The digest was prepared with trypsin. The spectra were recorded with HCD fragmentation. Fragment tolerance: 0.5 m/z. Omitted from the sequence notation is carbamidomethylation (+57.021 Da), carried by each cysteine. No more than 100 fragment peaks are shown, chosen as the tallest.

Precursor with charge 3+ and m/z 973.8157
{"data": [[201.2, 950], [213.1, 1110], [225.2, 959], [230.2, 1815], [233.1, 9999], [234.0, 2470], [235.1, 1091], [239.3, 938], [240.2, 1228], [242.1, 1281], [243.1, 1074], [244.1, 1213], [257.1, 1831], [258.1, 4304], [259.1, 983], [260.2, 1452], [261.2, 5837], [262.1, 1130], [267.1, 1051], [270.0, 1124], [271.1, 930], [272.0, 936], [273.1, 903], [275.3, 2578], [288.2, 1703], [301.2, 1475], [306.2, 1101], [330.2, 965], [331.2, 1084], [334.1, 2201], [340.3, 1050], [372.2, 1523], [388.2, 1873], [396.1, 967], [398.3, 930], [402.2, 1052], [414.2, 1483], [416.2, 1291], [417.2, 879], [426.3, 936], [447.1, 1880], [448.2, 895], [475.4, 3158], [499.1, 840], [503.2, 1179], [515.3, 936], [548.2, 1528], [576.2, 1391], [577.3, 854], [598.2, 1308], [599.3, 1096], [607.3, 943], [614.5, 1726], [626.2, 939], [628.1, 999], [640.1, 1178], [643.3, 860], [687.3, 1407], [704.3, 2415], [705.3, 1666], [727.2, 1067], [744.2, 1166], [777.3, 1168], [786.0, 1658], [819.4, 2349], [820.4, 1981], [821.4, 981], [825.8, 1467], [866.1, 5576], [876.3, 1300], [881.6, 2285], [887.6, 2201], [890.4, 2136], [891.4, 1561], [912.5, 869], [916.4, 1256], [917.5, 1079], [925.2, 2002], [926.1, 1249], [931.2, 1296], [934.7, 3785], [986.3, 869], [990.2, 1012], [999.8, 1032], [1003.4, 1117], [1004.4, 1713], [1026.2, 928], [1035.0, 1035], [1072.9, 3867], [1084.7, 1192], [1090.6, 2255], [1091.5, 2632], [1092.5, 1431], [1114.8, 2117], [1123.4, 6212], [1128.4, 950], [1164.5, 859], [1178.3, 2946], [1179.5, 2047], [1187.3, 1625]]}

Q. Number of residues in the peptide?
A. A total of 24 residues.

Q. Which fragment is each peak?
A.
ion	m/z
a2+	233.1
y2-NH3+	258.1
b2+	261.2
y3+	388.2
b3+	447.1
y4+	475.4
b4+	548.2
y5+	576.2
y6+	704.3
b6+	777.3
y7+	819.4
y8+	890.4
y8+ iso1	891.4
y9+	1003.4
y10+	1090.6

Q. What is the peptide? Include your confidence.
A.
- LFWTQTFEHPLEYHSLADQTSLQK	secure

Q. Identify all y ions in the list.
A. y3, y4, y5, y6, y7, y8, y9 and y10.